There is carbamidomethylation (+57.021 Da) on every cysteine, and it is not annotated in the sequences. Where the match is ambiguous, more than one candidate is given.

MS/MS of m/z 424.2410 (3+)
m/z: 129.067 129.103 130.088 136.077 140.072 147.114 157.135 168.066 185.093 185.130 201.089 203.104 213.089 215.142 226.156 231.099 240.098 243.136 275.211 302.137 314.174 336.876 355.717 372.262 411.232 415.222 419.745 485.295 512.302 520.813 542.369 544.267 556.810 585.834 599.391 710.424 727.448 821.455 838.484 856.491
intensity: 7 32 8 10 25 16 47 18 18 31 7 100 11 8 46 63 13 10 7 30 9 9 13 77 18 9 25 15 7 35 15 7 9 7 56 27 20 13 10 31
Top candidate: TEALEQGGLPKK - 99%
Chemical formula: C55H95N15O19; Precursor error: +6.5 ppm; Matched intensity: 84%; Cleavages seen: 9 of 11; Protein: Cyclin-dependent kinase 7 (CDK7, P50613); Species: Homo sapiens
Ions assigned: {"y1": 147.114, "y2": 275.211, "y3": 372.262, "y5": 542.369, "y6": 599.391, "y7": 727.448, "y8": 856.491, "y9²⁺": 485.295, "y10²⁺": 520.813, "b2": 231.099, "b3": 302.137, "b4": 415.222, "b5": 544.267, "y1-H2O": 129.103, "y1-NH3": 130.088, "y7-NH3": 710.424, "y7-NH3²⁺": 355.717, "y8-H2O": 838.484, "y8-H2O²⁺": 419.745, "y10-NH3²⁺": 512.302, "b2-H2O": 213.089, "a2": 203.104, "internal AL-CO": 157.135, "internal AL": 185.130, "internal EA": 201.089, "internal LE-CO": 215.142, "internal PK": 226.156, "internal LE": 243.136, "internal EAL": 314.174}

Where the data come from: Source species: Homo sapiens. Protease: trypsin. Fragmented using HCD.